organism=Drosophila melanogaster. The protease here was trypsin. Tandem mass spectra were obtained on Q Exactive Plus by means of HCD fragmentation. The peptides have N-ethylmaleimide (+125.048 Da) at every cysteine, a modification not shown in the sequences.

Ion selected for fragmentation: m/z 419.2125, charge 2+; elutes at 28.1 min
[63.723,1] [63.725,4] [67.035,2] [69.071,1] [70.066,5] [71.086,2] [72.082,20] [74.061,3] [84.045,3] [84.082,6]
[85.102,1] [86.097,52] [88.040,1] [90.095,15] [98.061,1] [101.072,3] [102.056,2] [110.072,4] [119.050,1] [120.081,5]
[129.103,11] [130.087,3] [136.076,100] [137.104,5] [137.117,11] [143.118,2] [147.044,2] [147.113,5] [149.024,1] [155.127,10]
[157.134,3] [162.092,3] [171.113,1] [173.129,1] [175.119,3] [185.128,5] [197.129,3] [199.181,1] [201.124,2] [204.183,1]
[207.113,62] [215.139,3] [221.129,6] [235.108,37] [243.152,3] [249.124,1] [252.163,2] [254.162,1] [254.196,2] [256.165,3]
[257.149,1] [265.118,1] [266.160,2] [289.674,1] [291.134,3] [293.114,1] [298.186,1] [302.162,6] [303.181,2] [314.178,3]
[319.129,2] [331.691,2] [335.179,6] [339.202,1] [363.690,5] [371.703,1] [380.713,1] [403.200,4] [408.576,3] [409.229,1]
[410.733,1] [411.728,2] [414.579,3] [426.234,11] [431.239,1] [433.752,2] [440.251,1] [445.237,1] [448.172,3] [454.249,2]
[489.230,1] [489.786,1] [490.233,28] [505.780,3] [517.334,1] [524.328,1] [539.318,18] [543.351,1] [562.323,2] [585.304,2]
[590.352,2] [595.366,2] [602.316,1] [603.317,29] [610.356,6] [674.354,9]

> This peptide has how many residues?
Residue count: 7.

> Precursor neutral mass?
836.410 Da [(m/z − 1.00728) × 2].

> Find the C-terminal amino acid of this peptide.
Residue: arginine (R).

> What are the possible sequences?
YAISM[Oxidation]AR[Label:13C(6)15N(4)] - almost certain, 99%

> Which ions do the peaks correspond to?
185.128 y1, 256.165 y2, 403.200 y3, 490.233 y4, 603.317 y5, 302.162 y5^2+, 674.354 y6, 235.108 b2, 339.202 y3-CH4SO, 426.234 y4-CH4SO, 539.318 y5-CH4SO, 585.304 y5-H2O, 610.356 y6-CH4SO, 207.113 a2, 173.129 internal IS-CO, 201.124 internal IS, 86.097 L/I immonium, 136.076 Y immonium

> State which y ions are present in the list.
y1, y2, y3, y4, y5 and y6.

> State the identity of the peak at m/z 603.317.
m/z 603.317 is assigned as y5, that is, the last 5 residues (ISMAR), charge 1+.

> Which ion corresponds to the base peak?
The peak at m/z 136.076 comes from Y immonium, that is, the immonium ion of tyrosine.

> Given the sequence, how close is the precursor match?
Referenced to the computed m/z of 419.2118, the error is +1.7 ppm.